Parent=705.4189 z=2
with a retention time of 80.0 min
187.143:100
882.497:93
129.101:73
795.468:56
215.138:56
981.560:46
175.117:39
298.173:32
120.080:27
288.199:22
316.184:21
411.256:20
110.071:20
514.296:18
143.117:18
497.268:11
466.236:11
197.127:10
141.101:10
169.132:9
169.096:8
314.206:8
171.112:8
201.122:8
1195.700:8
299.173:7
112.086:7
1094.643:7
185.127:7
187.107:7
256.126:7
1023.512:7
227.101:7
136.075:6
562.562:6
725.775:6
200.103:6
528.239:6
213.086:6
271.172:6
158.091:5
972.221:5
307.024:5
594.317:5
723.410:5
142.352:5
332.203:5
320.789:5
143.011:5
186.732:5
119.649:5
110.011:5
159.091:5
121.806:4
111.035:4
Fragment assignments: y1 175.117, y2 288.199, y4 514.296, y7 795.468, y8 882.497, y9 981.560, y10 1094.643, y11 1195.700, b2 215.138, b3 316.184, y1-NH3 158.091, y2-NH3 271.172, y4-NH3 497.268, b2-H2O 197.127, b3-H2O 298.173, b4-H2O 411.256, a2 187.143, internal PA-CO 141.101, internal PA 169.096, internal AL 185.127, internal VS 187.107, internal PE 227.101, internal SPA 256.126, internal TLV 314.206, imm. R-NH3 112.086
Putative peptide: TLTLVSPALPEIR
P(correct): 0.99
Molecular formula: C64H112N16O19
Intensity explained: 68%
Backbone bonds with an ion: 8 of 12
From protein: Hydrolase (SCO5172, Q9FBI7)
Organism: Streptomyces coelicolor
Neutral mass: 1408.823 Da

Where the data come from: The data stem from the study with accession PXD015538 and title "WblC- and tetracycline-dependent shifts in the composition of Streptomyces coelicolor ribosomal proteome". Sampled organism(s): Streptomyces coelicolor A3(2). The sample: strain: A3(2); material: 70S ribosome fraction; genotype: wblC deletion mutant; treatment: tetracycline; dose: 0.25 µg/ml; time: 2 h. Cleavage enzyme: trypsin. Instrument: Q Exactive (fragmentation by HCD).